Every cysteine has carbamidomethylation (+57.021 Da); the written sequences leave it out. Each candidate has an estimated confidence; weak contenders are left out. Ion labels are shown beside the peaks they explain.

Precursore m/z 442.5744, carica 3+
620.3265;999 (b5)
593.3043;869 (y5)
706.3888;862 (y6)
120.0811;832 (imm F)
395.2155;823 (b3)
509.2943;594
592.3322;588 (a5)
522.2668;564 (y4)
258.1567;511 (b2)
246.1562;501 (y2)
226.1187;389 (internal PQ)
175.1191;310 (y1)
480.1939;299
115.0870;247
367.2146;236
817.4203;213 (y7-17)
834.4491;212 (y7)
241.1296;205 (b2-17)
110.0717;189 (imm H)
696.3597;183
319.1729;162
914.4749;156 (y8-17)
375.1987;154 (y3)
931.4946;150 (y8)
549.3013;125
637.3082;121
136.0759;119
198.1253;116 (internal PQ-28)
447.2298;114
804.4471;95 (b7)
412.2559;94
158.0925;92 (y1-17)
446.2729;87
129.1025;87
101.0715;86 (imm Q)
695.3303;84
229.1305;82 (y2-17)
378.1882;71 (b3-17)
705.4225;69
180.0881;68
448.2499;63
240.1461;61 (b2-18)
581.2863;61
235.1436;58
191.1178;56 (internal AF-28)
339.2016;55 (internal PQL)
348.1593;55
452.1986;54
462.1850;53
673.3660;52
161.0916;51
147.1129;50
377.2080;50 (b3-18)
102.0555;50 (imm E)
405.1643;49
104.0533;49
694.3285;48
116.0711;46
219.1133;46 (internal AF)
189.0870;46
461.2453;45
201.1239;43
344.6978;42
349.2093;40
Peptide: TRHPQLAFEAR
Reliability: near certain
Alternative assignments: none
Modified residues: none
Molecular formula: C58H92N20O16
Calculated mass: 1324.7000 Da
Source protein: Casein kinase I isoform 2 (CK1.2, B9VVJ6)
Neutral mass: 1324.701 Da

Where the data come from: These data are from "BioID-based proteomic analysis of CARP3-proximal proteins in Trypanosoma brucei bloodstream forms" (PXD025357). Organism of origin: Trypanosoma brucei. Conditions of this sample: material: cells; time: bloodstream form. Cleavage enzyme: trypsin. Which instrument? Q Exactive. The peak lists were processed by MaxQuant, which moves fragments of known charge to their 1+ m/z.